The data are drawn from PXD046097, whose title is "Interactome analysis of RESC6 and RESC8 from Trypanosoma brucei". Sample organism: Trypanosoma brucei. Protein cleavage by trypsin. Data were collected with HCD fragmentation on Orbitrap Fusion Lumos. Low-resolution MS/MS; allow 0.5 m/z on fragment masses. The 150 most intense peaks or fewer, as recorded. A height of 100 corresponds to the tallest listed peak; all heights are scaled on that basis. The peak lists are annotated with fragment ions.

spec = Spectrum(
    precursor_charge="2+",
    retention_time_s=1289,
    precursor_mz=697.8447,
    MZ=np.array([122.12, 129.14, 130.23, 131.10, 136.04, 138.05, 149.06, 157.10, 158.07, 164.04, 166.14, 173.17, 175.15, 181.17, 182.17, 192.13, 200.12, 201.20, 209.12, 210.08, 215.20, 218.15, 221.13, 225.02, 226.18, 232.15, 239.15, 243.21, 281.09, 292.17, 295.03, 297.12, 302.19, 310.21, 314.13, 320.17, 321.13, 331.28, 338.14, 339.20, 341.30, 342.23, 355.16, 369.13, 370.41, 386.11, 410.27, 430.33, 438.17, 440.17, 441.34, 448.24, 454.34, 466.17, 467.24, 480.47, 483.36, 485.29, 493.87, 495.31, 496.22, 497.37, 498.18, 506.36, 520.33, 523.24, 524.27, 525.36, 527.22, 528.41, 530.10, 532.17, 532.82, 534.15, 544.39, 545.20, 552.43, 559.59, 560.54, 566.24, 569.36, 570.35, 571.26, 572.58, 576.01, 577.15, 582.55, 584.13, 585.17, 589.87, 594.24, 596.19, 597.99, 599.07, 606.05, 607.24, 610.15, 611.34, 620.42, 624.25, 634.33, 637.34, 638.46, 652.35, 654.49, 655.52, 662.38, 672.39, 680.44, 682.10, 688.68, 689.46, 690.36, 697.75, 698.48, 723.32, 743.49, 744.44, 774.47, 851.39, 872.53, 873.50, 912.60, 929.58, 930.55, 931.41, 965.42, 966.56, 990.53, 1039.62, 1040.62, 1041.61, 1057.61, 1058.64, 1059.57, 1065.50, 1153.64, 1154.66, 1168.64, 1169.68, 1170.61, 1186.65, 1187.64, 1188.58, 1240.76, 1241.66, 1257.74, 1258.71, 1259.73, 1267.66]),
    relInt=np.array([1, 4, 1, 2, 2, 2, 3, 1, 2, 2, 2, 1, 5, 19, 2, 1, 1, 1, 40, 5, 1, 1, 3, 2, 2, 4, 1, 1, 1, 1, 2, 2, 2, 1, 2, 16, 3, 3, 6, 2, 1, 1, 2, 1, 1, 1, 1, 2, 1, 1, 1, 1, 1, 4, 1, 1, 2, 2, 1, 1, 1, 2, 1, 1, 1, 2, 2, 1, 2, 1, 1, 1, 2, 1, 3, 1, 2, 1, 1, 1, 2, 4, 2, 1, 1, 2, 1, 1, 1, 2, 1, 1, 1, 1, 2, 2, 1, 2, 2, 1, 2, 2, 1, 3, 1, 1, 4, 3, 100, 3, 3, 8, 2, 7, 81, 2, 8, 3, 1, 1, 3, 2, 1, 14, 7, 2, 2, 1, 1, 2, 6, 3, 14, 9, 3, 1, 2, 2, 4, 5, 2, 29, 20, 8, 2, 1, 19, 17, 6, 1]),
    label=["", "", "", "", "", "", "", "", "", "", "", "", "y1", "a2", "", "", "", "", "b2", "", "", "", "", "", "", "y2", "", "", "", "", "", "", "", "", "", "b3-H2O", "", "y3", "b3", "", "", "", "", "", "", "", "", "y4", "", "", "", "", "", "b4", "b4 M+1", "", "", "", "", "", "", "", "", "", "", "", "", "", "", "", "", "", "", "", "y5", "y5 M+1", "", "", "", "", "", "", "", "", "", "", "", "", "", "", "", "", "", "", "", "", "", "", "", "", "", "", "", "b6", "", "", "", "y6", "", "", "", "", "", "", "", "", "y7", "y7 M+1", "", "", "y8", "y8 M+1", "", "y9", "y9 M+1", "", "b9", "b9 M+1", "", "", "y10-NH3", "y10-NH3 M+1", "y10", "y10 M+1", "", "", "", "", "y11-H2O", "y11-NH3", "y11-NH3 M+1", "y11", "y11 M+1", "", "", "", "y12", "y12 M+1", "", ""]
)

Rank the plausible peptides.
HAEQGEAQNVVGR, almost certain, 99%